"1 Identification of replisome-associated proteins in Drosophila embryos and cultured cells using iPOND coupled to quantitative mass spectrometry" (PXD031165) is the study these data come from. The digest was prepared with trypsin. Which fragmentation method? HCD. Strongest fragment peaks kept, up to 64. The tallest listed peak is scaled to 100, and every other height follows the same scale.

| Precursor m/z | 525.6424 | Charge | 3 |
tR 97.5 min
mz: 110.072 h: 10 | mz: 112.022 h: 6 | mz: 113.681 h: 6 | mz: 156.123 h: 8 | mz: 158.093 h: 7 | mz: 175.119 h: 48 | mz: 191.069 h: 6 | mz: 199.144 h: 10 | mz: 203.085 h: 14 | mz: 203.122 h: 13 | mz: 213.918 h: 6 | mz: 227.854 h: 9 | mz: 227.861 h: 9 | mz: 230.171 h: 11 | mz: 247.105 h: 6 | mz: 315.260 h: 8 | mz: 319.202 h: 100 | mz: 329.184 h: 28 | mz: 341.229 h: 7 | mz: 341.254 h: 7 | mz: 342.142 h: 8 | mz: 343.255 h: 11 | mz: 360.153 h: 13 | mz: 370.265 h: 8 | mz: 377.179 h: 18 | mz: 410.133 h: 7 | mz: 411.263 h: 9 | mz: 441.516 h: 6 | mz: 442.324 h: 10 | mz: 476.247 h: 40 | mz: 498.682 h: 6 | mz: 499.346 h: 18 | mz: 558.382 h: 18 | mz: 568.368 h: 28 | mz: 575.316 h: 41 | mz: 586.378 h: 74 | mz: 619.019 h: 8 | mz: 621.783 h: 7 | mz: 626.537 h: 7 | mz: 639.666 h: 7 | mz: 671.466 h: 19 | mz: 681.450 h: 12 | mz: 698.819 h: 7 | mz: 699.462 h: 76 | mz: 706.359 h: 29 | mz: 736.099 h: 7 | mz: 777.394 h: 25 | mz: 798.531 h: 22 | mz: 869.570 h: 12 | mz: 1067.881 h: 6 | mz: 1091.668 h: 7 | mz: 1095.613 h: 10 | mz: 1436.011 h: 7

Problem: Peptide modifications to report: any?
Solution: Yes (a TMT 6/10/11-plex tag on the N-terminus).

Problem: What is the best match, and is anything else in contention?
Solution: [TMT6plex]-LVGSLVAMVVSDR
Conf.: confident, 99%

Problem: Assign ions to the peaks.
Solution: 699.462 -> b5; 586.378 -> b4; 175.119 -> y1; 575.316 -> y5; 476.247 -> y4; 706.359 -> y6; 568.368 -> b4-H2O; 777.394 -> y7; 798.531 -> b6; 671.466 -> a5; 558.382 -> a4; 377.179 -> y3; 499.346 -> b3; 203.085 -> int. AM; 360.153 -> y3-NH3; 869.570 -> b7; 681.450 -> b5-H2O; 343.255 -> b1; 230.171 -> cleaved tag; 442.324 -> b2; 199.144 -> int. VV; 315.260 -> a1; 158.093 -> y1-NH3

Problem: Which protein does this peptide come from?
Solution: LD43650p (Mtch, Q9V3Y4), residues 91 to 103.

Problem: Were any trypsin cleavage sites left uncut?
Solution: Zero missed sites.